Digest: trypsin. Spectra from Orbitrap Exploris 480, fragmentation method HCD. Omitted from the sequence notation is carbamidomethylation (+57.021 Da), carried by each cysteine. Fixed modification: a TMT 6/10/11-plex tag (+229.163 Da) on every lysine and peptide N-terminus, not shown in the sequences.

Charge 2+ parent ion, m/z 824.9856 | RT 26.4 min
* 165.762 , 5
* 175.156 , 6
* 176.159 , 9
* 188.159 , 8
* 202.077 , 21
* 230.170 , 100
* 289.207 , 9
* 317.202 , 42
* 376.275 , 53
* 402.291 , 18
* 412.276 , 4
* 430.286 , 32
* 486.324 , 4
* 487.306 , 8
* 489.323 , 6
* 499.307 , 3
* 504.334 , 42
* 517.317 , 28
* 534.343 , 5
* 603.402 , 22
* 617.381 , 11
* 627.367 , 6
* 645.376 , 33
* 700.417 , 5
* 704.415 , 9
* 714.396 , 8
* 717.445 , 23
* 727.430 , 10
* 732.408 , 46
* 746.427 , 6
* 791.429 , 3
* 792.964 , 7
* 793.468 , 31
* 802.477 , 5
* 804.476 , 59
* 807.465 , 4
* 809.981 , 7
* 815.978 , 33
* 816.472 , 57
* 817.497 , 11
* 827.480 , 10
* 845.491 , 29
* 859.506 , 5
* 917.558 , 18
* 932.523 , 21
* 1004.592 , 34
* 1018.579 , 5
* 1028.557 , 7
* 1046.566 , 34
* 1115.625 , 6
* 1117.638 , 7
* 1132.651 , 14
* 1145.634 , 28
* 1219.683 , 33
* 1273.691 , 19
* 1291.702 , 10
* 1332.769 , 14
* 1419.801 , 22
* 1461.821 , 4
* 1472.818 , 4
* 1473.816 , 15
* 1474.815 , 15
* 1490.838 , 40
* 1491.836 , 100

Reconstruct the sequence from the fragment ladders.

Since the precursor at m/z 824.9856 has charge 2+, its neutral mass is 1647.957 Da.

Take water plus a proton (19.018) as the start and read the y series from the C-terminus:
y1 376.275: +357.257 = K(+229.16)
y2 504.334: +128.059 = Q
y3 603.402: +99.068 = V
y4 717.445: +114.043 = N
y5 804.476: +87.031 = S
y6 917.558: +113.082 = L/I
y7 1004.592: +87.034 = S
y8 1132.651: +128.059 = Q
y9 1219.683: +87.032 = S
y10 1332.769: +113.086 = L/I
Subtracting the last y ion from MH+: 316.19 = S with the terminal +229.16

b ions in order from the N-terminus, measured from a proton (1.007):
b1 317.202: +316.195 = S with the terminal +229.16
b2 430.286: +113.084 = L/I
b3 517.317: +87.031 = S
b4 645.376: +128.059 = Q
b5 732.408: +87.032 = S
b6 845.491: +113.083 = L/I
b7 932.523: +87.032 = S
b8 1046.566: +114.043 = N
b9 1145.634: +99.068 = V
b10 1273.691: +128.057 = Q
The gap from the last b ion to the whole peptide (MH+, less water) is 357.26, which corresponds to K(+229.16)

Match: SLSQSISNVQK, calculated mass 1647.956 Da. The ladders do not distinguish L from I.

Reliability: 0.99
Matched peaks:
230.17,whole tag
289.21,a1
317.20,b1
376.28,y1
402.29,a2
412.28,b2-H2O
430.29,b2
486.32,y2-H2O
487.31,y2-NH3
489.32,a3
499.31,b3-H2O
504.33,y2
517.32,b3
603.40,y3
617.38,a4
627.37,b4-H2O
645.38,b4
700.42,y4-NH3
704.42,a5
714.40,b5-H2O
717.45,y4
732.41,b5
804.48,y5
815.98,p-H2O²⁺
816.47,p-NH3²⁺
817.50,a6
827.48,b6-H2O
845.49,b6
917.56,y6
932.52,b7
1004.59,y7
1028.56,b8-H2O
1046.57,b8
1115.63,y8-NH3
1117.64,a9
1132.65,y8
1145.63,b9
1219.68,y9
1273.69,b10
1332.77,y10